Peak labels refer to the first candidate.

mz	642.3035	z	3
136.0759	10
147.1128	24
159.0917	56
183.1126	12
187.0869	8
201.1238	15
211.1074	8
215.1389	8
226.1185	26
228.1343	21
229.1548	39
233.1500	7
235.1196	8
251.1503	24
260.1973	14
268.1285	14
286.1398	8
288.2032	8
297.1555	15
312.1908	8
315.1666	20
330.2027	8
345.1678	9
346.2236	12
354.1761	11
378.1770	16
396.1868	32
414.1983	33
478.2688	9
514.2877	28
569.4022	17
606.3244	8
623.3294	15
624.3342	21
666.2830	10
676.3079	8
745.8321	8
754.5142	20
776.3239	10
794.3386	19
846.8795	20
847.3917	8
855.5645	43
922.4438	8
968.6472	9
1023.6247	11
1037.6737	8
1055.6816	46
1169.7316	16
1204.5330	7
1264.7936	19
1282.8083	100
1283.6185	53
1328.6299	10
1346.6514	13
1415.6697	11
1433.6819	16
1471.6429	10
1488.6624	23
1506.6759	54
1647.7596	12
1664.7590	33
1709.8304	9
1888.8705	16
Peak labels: 233.1500 [y2], 666.2830 [b6], 794.3386 [b8], 922.4438 [b9], 1346.6514 [b13], 1506.6759 [b14], 846.8795 [b15++], 215.1389 [y2-H2O], 211.1074 [b2-H2O], 776.3239 [b8-H2O], 1328.6299 [b13-H2O], 1488.6624 [b14-H2O], 201.1238 [a2], 315.1666 [a3], 354.1761 [int. PQQ], 159.0917 [immonium W]
Assignment: EVNGHEGAKPQQAC[Carbamidomethyl]WLT
Reliability: 0.90
Modifications: carbamidomethylation on C14
Formula: C82H125N25O27S
Calculated mass: 1923.8897 Da
Mass error: -0.6 ppm
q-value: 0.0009
Source protein: Coronin (NEMVEDRAFT_v1g12130, A7SAI2)
Precursor neutral mass: 1923.889 Da

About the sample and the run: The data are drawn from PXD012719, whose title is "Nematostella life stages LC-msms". Source organism: Nematostella vectensis. enzyme=trypsin. Which instrument? Q Exactive. Where isotope peaks gave a fragment's charge, it was converted to its singly charged m/z.